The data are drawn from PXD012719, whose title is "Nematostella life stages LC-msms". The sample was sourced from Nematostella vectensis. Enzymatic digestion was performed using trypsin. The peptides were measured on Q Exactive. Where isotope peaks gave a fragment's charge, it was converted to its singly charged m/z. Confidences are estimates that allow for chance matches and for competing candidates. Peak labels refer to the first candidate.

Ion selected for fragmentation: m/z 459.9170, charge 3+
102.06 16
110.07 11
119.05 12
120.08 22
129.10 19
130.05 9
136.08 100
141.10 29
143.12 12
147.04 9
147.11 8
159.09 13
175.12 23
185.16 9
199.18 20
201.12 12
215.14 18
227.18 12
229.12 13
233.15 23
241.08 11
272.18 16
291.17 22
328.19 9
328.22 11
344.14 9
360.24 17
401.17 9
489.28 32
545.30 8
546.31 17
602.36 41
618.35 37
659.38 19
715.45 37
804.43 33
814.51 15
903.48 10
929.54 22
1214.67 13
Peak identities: {"175.12": "y1", "360.24": "y3", "489.28": "y4", "602.36": "y5", "715.45": "y6", "814.51": "y7", "929.54": "y8", "1214.67": "y11", "328.19": "int(LDV)", "344.14": "int(DLD)", "401.17": "int(GDLD)", "102.06": "imm E", "136.08": "imm Y"}
Best hit: YGDLDVLIEGKR 0.99
Theoretical neutral mass: 1376.7300 Da | Mass error: -0.6 ppm | Bonds covered: 8 of 11 | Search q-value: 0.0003 | Protein: JmjC domain-containing protein (NEMVEDRAFT_v1g248390, A7T0R8) | Taxon: Nematostella vectensis